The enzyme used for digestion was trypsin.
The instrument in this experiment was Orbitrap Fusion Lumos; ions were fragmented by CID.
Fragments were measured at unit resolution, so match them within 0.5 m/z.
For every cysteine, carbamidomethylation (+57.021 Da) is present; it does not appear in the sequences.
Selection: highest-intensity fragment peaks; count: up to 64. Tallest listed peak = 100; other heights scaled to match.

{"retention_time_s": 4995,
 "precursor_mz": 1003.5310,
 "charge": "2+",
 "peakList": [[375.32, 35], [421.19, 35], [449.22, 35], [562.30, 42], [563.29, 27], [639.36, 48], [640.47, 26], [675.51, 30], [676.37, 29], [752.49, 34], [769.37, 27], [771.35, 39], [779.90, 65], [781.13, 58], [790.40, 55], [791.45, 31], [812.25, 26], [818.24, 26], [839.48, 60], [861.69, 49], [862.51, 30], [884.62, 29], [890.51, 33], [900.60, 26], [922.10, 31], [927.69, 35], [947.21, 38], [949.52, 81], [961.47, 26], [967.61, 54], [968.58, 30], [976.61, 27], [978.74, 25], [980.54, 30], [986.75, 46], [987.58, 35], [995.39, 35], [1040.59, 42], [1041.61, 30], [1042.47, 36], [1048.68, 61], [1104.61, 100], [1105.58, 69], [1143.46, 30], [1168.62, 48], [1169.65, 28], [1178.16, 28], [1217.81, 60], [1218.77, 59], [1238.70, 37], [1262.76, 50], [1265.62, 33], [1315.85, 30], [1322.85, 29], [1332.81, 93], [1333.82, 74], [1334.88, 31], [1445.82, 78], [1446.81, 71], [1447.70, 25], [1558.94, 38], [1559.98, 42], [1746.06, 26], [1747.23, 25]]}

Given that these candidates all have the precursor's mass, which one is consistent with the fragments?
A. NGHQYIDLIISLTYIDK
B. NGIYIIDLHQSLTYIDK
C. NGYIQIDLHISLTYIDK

Choice B, NGIYIIDLHQSLTYIDK. A count of matched b and y ions gives 4 for A, 12 for B and 6 for C.

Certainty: near certain
Fragment assignments:
y3 375.32
y5 639.36
y5 isotope 640.47
y6 752.49
y13++ 779.90
y7 839.48
y14++ 861.69
b8-H2O 884.62
y8 967.61
y8 isotope 968.58
y9 1104.61
y9 isotope 1105.58
y10 1217.81
y11 1332.81
y11 isotope 1333.82
y12 1445.82
y12 isotope 1446.81
y13 1558.94
y13 isotope 1559.98